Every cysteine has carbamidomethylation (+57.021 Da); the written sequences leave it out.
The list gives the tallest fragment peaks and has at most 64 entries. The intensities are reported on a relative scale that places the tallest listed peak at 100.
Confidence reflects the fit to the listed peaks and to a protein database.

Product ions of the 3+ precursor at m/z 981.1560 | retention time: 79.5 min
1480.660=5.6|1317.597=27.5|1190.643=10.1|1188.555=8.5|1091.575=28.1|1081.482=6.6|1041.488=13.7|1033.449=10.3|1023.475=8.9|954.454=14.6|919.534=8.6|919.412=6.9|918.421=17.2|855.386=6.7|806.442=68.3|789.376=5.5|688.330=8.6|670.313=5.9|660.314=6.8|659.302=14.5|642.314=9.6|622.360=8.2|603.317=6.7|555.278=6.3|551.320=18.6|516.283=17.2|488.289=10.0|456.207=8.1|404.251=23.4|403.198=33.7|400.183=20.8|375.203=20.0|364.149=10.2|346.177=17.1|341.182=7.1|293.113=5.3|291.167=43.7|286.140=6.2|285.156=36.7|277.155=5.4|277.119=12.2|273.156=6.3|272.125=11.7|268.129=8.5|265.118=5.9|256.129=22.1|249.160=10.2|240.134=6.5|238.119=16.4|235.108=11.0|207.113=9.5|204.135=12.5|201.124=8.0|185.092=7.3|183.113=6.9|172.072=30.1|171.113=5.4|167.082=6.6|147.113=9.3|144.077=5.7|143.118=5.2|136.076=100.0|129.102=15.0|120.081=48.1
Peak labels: 147.113 (y1); 204.135 (y2); 291.167 (y3); 404.251 (y4); 551.320 (y5); 622.360 (y6); 806.442 (y8); 919.534 (y9); 1091.575 (y11); 1190.643 (y12); 172.072 (b2); 285.156 (b3); 400.183 (b4); 855.386 (b8); 954.454 (b9); 1041.488 (b10); 1188.555 (b11); 1317.597 (b12); 659.302 (b12++); 1480.660 (b13); 129.102 (y1-H2O); 273.156 (y3-H2O); 268.129 (b3-NH3); 1023.475 (b10-H2O); 144.077 (a2); 143.118 (int(GI-CO)); 167.082 (int(PS-H2O)); 171.113 (int(GI)); 183.113 (int(LS-H2O)); 185.092 (int(PS)); 201.124 (int(LS)); 207.113 (int(SF-CO)); 235.108 (int(SF)); 238.119 (int(PSA-H2O)); 249.160 (int(YL-CO)); 256.129 (int(PSA)); 265.118 (int(EY-CO)); 272.125 (int(VGD)); 277.119 (int(FE)); 277.155 (int(YL)); 286.140 (int(GID)); 293.113 (int(EY)); 341.182 (int(PDK)); 364.149 (int(SFE)); 403.198 (int(PSAF)); 456.207 (int(DPDK)); 516.283 (int(PSAFI)); 555.278 (int(PDKDV)); 603.317 (int(PSAFIS)); 642.314 (int(PDKDVS)); 120.081 (imm(F)); 136.076 (imm(Y))
Shortlist:
1) NGIDPDKDVSFEYLSAVGDIPSAFISGK (very high)
PTMs: none | Formula: C132H201N31O45 | Calculated mass: 2940.4393 Da | Intensity explained: 88% | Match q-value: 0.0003 | Protein: SsuA/THI5-like domain-containing protein (TDE_0212, Q73R79) | Protein positions: 152-179 | Species: Treponema denticola | Residues the ladder does not order: N1-G2, P5-D8, L14-A16, G18-D19, P21-S22

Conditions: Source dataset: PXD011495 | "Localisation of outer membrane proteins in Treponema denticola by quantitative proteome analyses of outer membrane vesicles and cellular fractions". Sample source (organism): Treponema denticola ATCC 35405. The digest was prepared with trypsin. Note that the data were acquired on Q Exactive with HCD fragmentation.